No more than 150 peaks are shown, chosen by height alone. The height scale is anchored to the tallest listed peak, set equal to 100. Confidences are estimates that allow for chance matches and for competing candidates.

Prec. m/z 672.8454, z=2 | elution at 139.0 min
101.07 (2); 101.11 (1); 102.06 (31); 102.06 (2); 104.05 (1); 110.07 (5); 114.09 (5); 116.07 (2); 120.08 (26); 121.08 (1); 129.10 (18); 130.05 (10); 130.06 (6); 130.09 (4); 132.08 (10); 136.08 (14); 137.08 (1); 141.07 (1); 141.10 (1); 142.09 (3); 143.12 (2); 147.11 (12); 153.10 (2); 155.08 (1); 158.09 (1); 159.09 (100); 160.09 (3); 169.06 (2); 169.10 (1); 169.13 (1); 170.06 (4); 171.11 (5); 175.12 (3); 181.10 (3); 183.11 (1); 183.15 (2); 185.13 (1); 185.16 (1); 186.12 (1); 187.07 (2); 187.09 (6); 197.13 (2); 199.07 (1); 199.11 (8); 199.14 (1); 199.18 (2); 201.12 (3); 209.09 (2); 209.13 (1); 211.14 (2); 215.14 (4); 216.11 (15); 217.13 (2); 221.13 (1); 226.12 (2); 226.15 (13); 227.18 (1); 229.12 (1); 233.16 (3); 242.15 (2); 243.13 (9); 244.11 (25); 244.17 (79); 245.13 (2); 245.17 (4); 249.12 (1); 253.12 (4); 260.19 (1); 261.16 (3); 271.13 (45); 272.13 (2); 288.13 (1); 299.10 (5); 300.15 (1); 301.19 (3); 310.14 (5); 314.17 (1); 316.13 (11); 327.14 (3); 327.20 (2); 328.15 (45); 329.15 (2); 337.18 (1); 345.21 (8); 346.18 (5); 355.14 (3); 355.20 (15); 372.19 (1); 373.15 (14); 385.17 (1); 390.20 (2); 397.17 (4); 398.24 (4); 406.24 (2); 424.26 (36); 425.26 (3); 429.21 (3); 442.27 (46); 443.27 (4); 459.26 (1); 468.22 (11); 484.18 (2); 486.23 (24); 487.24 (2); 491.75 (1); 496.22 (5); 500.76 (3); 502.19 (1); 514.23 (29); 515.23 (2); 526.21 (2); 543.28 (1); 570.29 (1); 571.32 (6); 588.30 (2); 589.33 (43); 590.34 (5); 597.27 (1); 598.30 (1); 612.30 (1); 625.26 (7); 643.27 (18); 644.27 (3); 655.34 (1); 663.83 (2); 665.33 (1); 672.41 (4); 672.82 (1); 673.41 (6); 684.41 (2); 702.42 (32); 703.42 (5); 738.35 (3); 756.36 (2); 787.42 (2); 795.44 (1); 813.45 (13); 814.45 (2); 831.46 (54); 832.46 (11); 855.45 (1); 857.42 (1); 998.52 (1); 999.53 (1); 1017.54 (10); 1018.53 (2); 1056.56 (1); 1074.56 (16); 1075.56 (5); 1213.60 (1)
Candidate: (+27.99)-LEGWELFPTPK
Match confidence: 80%
Ions assigned:
- 101.11: K immonium
- 102.06: E immonium
- 114.09: a1
- 120.08: F immonium
- 121.08: F immonium M+1
- 129.10: y1-H2O
- 130.09: y1-NH3
- 142.09: b1
- 147.11: y1
- 159.09: W immonium
- 160.09: W immonium M+1
- 169.06: internal EG-H2O
- 171.11: internal PT-CO
- 181.10: internal PT-H2O
- 187.07: internal EG
- 199.11: internal PT
- 216.11: internal GW-CO
- 217.13: internal FP-CO
- 226.15: y2-H2O
- 233.16: internal LF-CO
- 243.13: a2
- 244.11: internal GW
- 244.17: y2
- 245.13: internal FP
- 245.17: y2 M+1
- 253.12: b2-H2O
- 261.16: internal LF
- 271.13: b2
- 272.13: b2 M+1
- 288.13: internal WE-CO
- 300.15: a3
- 310.14: b3-H2O
- 316.13: internal WE
- 327.20: y3-H2O
- 328.15: b3
- 329.15: b3 M+1
- 345.21: y3
- 346.18: internal FPT
- 355.14: internal EGW-H2O
- 373.15: internal EGW
- 390.20: internal ELF
- 424.26: y4-H2O
- 425.26: y4-H2O M+1
- 429.21: internal WEL
- 442.27: y4
- 443.27: y4 M+1
- 459.26: internal LFPT
- 486.23: a4
- 487.24: a4 M+1
- 496.22: b4-H2O
- 500.76: y8-NH3 2+
- 502.19: internal EGWE
- 514.23: b4
- 515.23: b4 M+1
- 571.32: y5-H2O
- 589.33: y5
- 590.34: y5 M+1
- 625.26: b5-H2O
- 643.27: b5
- 644.27: b5 M+1
- 684.41: y6-H2O
- 702.42: y6
- 703.42: y6 M+1
- 756.36: b6
- 813.45: y7-H2O
- 814.45: y7-H2O M+1
- 831.46: y7
- 832.46: y7 M+1
- 1017.54: y8
- 1074.56: y9
- 1075.56: y9 M+1

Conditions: Origin (species): Mus musculus. Conditions of this sample: genotype: wild type; material: heart; extract: integral membrane fraction (carbonate-extracted); time: adult. Digestion: trypsin.